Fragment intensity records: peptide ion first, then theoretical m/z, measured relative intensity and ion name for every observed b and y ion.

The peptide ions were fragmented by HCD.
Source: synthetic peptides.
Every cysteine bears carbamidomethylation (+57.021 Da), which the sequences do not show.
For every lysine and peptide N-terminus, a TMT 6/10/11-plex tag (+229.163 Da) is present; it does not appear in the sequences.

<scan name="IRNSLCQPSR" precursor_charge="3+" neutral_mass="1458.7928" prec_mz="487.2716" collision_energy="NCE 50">
<Mz>175.119 250.181 262.151 307.203 343.254 350.719 359.204 407.261 499.355 613.398 647.293 700.430 760.377 813.514 847.409 961.452 973.545</Mz>
<RelativeIntensity>100 12 11 7 24 22 33 7 2 2 16 4 4 3 5 3 2</RelativeIntensity>
<label>"y1" "b2^2" "y2" "b3^2" "b1" "b4^2" "y3" "b5^2" "b2" "b3" "y5" "b4" "y6" "b5" "y7" "y8" "b6"</label>
</scan>

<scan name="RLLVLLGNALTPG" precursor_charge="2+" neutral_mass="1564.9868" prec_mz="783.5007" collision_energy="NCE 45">
<Mz>173.092 274.140 386.271 469.342 497.852 499.355 554.874 590.392 612.439 711.508 824.592 937.676 994.697 1108.740 1179.777</Mz>
<RelativeIntensity>100 10 12 23 50 4 85 10 8 15 18 4 17 20 4</RelativeIntensity>
<label>"y2" "y3" "b1" "b6^2" "b7^2" "b2" "b8^2" "b9^2" "b3" "b4" "b5" "b6" "b7" "b8" "b9"</label>
</scan>

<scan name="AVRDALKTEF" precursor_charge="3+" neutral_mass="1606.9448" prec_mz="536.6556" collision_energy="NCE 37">
<Mz>166.086 278.692 295.129 301.207 336.206 371.724 396.177 400.276 428.266 556.377 604.845 606.895 654.380 657.419 671.404 721.940 742.441 753.434 855.525 866.518 937.556 1052.583</Mz>
<RelativeIntensity>23 19 4 14 82 9 2 25 7 4 4 7 100 7 12 5 7 40 18 19 28 14</RelativeIntensity>
<label>"y1" "b3^2" "y2" "b1" "b4^2" "b5^2" "y3" "b2" "b6^2" "b3" "y8^2" "b7^2" "y9^2" "b8^2" "b4" "b9^2" "b5" "y4" "b6" "y5" "y6" "y7"</label>
</scan>

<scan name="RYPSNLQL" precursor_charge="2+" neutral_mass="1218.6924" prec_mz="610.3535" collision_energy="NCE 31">
<Mz>132.102 260.160 367.213 386.271 424.235 480.777 544.806 549.335 671.372 733.419 834.436 847.462 960.546 1088.605</Mz>
<RelativeIntensity>2 7 3 8 22 26 100 4 4 2 3 18 19 5</RelativeIntensity>
<label>"y1" "y2" "b4^2" "b1" "b5^2" "b6^2" "b7^2" "b2" "y6" "b4" "y7" "b5" "b6" "b7"</label>
</scan>

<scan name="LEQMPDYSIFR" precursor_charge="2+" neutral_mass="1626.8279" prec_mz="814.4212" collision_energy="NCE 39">
<Mz>175.119 322.187 343.254 435.271 472.297 522.303 600.355 685.367 731.396 800.394 828.449 897.446 943.476 1028.487 1106.539 1156.546 1193.571 1285.588 1306.655</Mz>
<RelativeIntensity>46 9 34 5 46 7 55 100 48 3 1 23 40 9 7 12 11 14 2</RelativeIntensity>
<label>"y1" "y2" "b1" "y3" "b2" "y4" "b3" "y5" "b4" "y6" "b5" "y7" "b6" "y8" "b7" "y9" "b8" "y10" "b9"</label>
</scan>

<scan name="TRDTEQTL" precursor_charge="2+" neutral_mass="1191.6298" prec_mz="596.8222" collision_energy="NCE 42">
<Mz>132.102 233.150 331.218 352.200 416.722 480.751 487.319 490.251 531.275 602.346 703.394 832.436 960.495</Mz>
<RelativeIntensity>51 47 13 14 100 97 8 20 32 17 8 48 21</RelativeIntensity>
<label>"y1" "y2" "b1" "b4^2" "b5^2" "b6^2" "b2" "y4" "b7^2" "b3" "b4" "b5" "b6"</label>
</scan>

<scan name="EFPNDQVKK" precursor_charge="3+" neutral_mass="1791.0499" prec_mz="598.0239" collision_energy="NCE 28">
<Mz>359.213 367.270 376.276 416.805 480.834 506.281 538.347 595.369 643.895 708.898 717.429 733.534 832.404</Mz>
<RelativeIntensity>16 4 8 3 100 13 3 1 19 4 10 2 16</RelativeIntensity>
<label>"b1" "y2^2" "y1" "y3^2" "y4^2" "b2" "y5^2" "y6^2" "y7^2" "b8^2" "y8^2" "y2" "b5"</label>
</scan>